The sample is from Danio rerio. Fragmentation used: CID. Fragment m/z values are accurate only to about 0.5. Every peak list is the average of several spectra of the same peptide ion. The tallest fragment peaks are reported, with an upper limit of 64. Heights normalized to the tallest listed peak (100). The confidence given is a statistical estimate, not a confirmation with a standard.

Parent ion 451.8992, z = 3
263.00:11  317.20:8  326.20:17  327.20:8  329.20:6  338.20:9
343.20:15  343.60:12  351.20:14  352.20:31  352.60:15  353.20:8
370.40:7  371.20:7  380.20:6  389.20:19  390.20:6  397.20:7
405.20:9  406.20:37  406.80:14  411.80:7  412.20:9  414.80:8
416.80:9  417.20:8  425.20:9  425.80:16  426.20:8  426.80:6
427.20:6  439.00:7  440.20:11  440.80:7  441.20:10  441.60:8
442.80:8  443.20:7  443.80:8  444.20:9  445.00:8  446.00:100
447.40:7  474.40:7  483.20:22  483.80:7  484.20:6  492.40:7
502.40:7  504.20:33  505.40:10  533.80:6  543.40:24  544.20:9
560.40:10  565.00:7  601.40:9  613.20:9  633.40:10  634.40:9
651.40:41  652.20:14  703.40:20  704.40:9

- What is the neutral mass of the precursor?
  1352.676 Da, found by subtracting 1.00728 from the m/z and multiplying the difference by 3.

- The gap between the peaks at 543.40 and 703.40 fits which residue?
  A gap of 160.00 fits cysteine (C) with carbamidomethylation, residue mass 160.03.

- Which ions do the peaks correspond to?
  * 389.20 = y3
* 504.20 = y4
* 651.40 = y5
* 326.20 = y5^2
* 406.20 = y6^2
* 492.40 = y8^2
* 543.40 = b5
* 703.40 = b6
* 352.20 = b6^2
* 425.80 = b7^2
* 533.80 = b9^2
* 343.20 = b6-H2O^2 or a3
* 483.20 = b8^2 or y8-H2O^2
* 446.00 = parent-H2O^3
* 390.20 = y3+i
* 505.40 = y4+i
* 704.40 = b6+i

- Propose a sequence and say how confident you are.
  1) KIETAC(+57.02)FDTIR 99%

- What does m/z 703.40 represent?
  The peak at m/z 703.40 is b6: the first 6 residues (KIETAC), charge 1+.